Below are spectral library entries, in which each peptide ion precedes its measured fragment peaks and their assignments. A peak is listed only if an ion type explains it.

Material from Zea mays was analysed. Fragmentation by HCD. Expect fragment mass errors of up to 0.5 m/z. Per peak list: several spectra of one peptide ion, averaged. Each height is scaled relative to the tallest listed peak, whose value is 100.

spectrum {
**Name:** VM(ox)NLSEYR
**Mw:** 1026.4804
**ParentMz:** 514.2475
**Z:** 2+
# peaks
781.33 <100> y6+ | 782.28 <43> y6+ isotope | 338.09 <38> y2+ | 667.27 <33> y5+ | 764.27 <14> y6-NH3+ | 928.36 <14> y7+ | 668.28 <11> y5+ isotope
}
Reliability: confident, 99%

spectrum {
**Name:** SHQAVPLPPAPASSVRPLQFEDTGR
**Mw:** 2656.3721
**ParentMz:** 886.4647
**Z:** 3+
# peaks
1068.38 <100> y20++ | 963.30 <24> y18++ | 424.28 <17> b4+ | 523.35 <15> b5+ | 225.13 <14> b2+ | 1153.41 <12> y22++ | 333.25 <11> y3+ | 1117.90 <10> y21++ |
353.18 <9> b3+ | 1217.41 <6> y23++ | 495.32 <4> a5+ | 524.38 <4> b5+ isotope | 425.25 <4> b4+ isotope | 1019.88 <3> y19++ | 354.08 <2> b3+ isotope
}
Reliability: confident, 99%

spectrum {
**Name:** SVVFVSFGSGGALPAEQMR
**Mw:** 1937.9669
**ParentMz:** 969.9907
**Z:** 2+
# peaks
731.46 <100> y6+ | 1173.66 <78> y12+ | 1407.77 <73> y14+ | 1408.76 <51> y14+ isotope | 1174.65 <44> y12+ isotope | 732.46 <39> y6+ isotope | 1029.63 <36> y10+ | 187.13 <34> b2+ |
1320.72 <31> y13+ | 1116.60 <29> y11+ | 844.57 <29> y7+ | 433.28 <24> b4+ | 1321.70 <22> y13+ isotope | 1030.61 <22> y10+ isotope | 972.59 <20> y9+ | 1117.63 <18> y11+ isotope |
1506.84 <15> y15+ | 714.41 <15> y6-NH3+ | 1507.83 <14> y15+ isotope | 973.64 <12> y9+ isotope | 634.41 <9> y5+ | 306.27 <8> y2+ | 1389.79 <8> y14-H2O+ | 715.50 <7> y6-NH3+ isotope |
1653.93 <7> y16+ | 1155.63 <5> y12-H2O+ | 1654.99 <5> y16+ isotope
}
Reliability: confident, 99%

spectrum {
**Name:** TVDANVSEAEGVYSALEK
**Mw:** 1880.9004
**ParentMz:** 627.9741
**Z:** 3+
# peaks
173.14 <100> a2+ | 710.36 <83> y6+ | 866.42 <54> y8+ | 547.27 <46> y5+ | 201.04 <45> b2+ | 711.28 <39> y6+ isotope | 867.41 <37> y8+ isotope | 136.08 <37> Y immonium |
258.13 <36> y2-H2O+ | 600.23 <29> b6+ | 460.15 <25> y4+ | 389.17 <20> y3+ | 147.12 <19> y1+ | 995.41 <19> y9+ | 501.17 <18> b5+ | 276.15 <17> y2+ |
483.15 <17> b5-H2O+ | 548.23 <17> y5+ isotope | 669.25 <14> b7-H2O+ | 1066.50 <14> y10+ | 809.42 <14> y7+ | 798.33 <14> b8-H2O+ | 582.23 <14> b6-H2O+ | 316.07 <13> b3+ |
372.16 <13> y3-NH3+ | 601.24 <12> b6+ isotope | 996.39 <12> y9+ isotope | 369.15 <11> b4-H2O+ | 1067.51 <11> y10+ isotope | 298.11 <10> b3-H2O+ | 461.23 <10> y4+ isotope | 387.15 <10> b4+ |
687.33 <9> b7+ | 288.09 <8> a3+ | 692.33 <8> y6-H2O+
}
Reliability: confident, 99%